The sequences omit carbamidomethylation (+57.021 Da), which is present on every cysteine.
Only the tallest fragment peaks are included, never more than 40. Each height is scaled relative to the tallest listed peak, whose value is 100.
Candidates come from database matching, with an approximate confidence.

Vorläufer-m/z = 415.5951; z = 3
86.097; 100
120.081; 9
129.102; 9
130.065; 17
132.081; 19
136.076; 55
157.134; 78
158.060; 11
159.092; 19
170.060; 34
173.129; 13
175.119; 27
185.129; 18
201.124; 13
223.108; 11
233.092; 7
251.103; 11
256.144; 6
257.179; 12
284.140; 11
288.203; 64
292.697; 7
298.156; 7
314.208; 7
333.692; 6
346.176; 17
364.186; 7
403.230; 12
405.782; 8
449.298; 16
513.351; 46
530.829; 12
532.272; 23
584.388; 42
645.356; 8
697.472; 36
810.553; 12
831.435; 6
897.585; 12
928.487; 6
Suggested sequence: ALYSLLAPIKR
P(correct): 98%
PTMs: none
Share of listed intensity explained: 68%
Backbone bonds with an ion: 7 of 10
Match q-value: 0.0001
Protein: Alpha-ketoacid dehydrogenase subunit beta (F7D13_12855, A0ABX6ELG1)
Protein positions: 281-291
Ions assigned: 86.097 immonium L/I, 136.076 immonium Y, 157.134 a2, 173.129 internal-SL-28, 175.119 y1, 185.129 b2, 201.124 internal-SL, 223.108 internal-YS-28, 233.092 internal-YS-18, 251.103 internal-YS, 257.179 y4^2, 292.697 y5^2, 314.208 internal-SLL, 346.176 internal-LYS-18, 364.186 internal-LYS, 405.782 y7^2, 449.298 y8^2, 513.351 y4, 530.829 y9^2, 584.388 y5, 697.472 y6, 810.553 y7, 897.585 y8
Further peaks fit a co-eluting peptide: WKPWLEDIR (3+), giving 288.203 y2, 403.230 y3, 532.272 y4, 645.356 y5, 831.435 y6, 928.487 y7

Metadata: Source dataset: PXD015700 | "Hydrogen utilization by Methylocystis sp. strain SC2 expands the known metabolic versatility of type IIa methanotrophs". The sample was sourced from Methylocystis hydrogenophila. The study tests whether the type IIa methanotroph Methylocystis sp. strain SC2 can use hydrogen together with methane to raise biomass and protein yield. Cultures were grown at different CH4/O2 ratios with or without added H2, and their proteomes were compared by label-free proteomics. Proteolysis was carried out with trypsin. Instrument | Q Exactive.